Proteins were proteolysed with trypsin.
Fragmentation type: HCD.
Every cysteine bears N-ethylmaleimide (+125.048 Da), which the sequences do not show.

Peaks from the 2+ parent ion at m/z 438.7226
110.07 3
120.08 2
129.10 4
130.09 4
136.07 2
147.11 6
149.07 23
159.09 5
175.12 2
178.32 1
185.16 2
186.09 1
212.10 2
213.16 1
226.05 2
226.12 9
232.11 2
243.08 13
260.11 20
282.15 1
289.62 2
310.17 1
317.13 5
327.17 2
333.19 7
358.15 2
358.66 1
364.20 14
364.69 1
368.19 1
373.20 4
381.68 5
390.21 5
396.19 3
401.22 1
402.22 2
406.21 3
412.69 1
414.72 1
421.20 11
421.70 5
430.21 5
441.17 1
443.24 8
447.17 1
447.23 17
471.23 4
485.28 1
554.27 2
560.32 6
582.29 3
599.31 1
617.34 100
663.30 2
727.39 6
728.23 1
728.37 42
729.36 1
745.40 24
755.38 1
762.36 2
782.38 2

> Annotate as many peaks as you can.
mz,ion
147.11,y1
333.19,y2
390.21,y3
447.23,y4
560.32,y5
617.34,y6
745.40,y7
373.20,y7 2+
260.11,b2
317.13,b3
430.21,b4
129.10,y1-H2O
130.09,y1-NH3
728.37,y7-NH3
243.08,b2-NH3
232.11,a2
402.22,a4
186.09,internal QG
159.09,imm. W

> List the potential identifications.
{"MQGLGGWK": "99%"}

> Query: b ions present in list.
b2, b3 and b4.

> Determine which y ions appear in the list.
y1, y2, y3, y4, y5, y6 and y7.

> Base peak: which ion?
The peak at m/z 617.34 is assigned to y6, which represents the last 6 residues (GLGGWK), charge 1+.

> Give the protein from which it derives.
RHTO0S05e06942g1_1 (RHTO0S_05e06942g, A0A061AU94, Rhodotorula toruloides), residues 323 to 330 (other genes whose proteins hold it: 2).